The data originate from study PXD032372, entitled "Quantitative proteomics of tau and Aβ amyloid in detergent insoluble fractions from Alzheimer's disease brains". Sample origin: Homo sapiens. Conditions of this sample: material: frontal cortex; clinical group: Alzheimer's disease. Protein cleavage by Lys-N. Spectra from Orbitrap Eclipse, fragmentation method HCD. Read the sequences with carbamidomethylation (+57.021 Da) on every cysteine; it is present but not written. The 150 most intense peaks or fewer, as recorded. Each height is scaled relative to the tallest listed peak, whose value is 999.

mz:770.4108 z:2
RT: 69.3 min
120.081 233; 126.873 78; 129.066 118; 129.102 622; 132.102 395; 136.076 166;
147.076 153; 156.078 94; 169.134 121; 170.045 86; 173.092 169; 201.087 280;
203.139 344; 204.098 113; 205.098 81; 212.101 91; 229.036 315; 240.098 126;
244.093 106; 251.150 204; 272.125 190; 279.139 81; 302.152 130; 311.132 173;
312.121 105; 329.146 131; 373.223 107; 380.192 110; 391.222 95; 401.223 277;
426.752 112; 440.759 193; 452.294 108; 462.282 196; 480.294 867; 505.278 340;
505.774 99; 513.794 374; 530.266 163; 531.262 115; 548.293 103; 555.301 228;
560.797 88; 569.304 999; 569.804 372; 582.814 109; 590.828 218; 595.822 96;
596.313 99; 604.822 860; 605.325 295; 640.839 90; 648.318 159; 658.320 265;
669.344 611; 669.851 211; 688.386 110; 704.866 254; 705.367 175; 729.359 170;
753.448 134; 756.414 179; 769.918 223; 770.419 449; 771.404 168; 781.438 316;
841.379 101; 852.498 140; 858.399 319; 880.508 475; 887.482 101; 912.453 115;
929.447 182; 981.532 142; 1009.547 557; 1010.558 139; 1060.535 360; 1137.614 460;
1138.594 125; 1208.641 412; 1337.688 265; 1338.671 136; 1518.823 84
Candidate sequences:
1) KTHLPGFVEQAEAL | almost certain, 99%
Mods: none; Formula: C70H110N18O21; Calculated mass: 1538.8093 Da; Precursor error: -1.5 ppm; Cleavages seen: 8 of 13; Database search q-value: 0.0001; Protein match: Peroxiredoxin-5, mitochondrial (PRDX5, P30044); Precursor neutral mass: 1538.807 Da; Residues the ladder does not order: K1-L4, P5-F7
Interpreted peaks: 132.102 = y1, 203.139 = y2, 1060.535 = y10, 480.294 = b4, 781.438 = b7, 391.222 = b7 2+, 880.508 = b8, 440.759 = b8 2+, 1009.547 = b9, 505.278 = b9 2+, 1137.614 = b10, 569.304 = b10 2+, 1208.641 = b11, 604.822 = b11 2+, 1337.688 = b12, 669.344 = b12 2+, 704.866 = b13 2+, 462.282 = b4-H2O, 560.797 = b10-NH3 2+, 595.822 = b11-H2O 2+, 596.313 = b11-NH3 2+, 173.092 = internal AE-CO, 201.087 = internal AE, 205.098 = internal GF, 251.150 = internal HL, 272.125 = internal AEA, 302.152 = internal PGF, 329.146 = internal EQA, 530.266 = internal PGFVE, 658.320 = internal PGFVEQ, 120.081 = immonium F, 569.804 = b10 2+ iso1, 605.325 = b11 2+ iso1, 669.851 = b12 2+ iso1, 705.367 = b13 2+ iso1, 1010.558 = b9 iso1